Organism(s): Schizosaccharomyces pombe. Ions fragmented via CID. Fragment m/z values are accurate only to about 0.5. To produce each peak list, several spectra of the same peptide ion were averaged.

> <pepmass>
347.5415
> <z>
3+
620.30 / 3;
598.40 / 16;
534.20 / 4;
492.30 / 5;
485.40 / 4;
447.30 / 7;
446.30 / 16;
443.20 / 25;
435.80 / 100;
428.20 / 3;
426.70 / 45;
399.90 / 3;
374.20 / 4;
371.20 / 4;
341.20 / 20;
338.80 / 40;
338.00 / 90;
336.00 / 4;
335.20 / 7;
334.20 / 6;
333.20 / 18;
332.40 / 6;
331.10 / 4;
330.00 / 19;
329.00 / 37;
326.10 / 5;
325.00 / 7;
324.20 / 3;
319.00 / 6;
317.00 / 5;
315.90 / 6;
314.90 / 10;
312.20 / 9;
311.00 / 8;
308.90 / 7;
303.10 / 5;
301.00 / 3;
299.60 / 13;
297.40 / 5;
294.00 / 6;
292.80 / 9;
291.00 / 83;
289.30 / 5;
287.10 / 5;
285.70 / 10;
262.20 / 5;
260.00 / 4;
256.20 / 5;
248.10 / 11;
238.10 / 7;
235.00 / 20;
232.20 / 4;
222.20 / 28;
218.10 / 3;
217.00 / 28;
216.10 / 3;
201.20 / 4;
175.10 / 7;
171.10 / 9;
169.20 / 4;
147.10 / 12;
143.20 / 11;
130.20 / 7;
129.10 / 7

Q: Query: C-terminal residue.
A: K, that is, lysine.

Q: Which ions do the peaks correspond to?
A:
ion	m/z
y9^2	435.80
y9^3 or b6-H2O^2	291.00
y5^2	222.20
y5	443.20
b6	598.40
b6^2	299.60
y1	147.10
a2	143.20
y8^3	248.10
b2	171.10
y3	289.30
b4	428.20

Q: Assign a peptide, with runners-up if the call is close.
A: AVEKVAPGAAK [confident]